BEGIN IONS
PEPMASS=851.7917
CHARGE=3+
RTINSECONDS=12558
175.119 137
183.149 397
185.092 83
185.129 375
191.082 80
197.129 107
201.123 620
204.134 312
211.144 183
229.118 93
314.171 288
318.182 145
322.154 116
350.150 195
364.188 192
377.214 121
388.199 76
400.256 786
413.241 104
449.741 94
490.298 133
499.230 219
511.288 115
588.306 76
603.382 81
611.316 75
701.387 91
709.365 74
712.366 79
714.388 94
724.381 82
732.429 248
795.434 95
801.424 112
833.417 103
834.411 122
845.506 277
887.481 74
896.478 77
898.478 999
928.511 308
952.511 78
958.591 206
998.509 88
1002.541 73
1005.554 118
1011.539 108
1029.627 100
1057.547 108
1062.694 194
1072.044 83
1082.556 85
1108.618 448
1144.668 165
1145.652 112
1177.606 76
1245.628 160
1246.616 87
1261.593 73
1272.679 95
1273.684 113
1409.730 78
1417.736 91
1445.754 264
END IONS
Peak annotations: y2 +GK 204.13; y4 +PV 400.26; y6 +WQ 714.39; y7 +S 801.42; y8 +P 898.48; y8 2+ 449.74; y10 +PL 1108.62; y18 2+ 1002.54; b2 +TV 201.12; b3 +Y 364.19; b12 1445.75; y5-NH3 511.29; int(ELA) 314.17; int(VELA) 413.24; int(PSWQ) 499.23; int(PERVE) 611.32; int(PLPSWQ) 709.37
Assignment: TVYWTPERVELAPLPSWQPVGK
ID confidence: high, 90%
Close rivals: none in contention
Calculated monoisotopic mass: 2552.3427 Da; Organism: Homo sapiens; Measured neutral mass: 2552.353 Da; Order not shown by the fragments: T1-V2, T5-A12, P13-L14, W17-Q18, P19-V20, G21-K22

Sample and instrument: Source organism: Homo sapiens. Sample details: material: cell line; strain: COV318. Fragmentation used: HCD.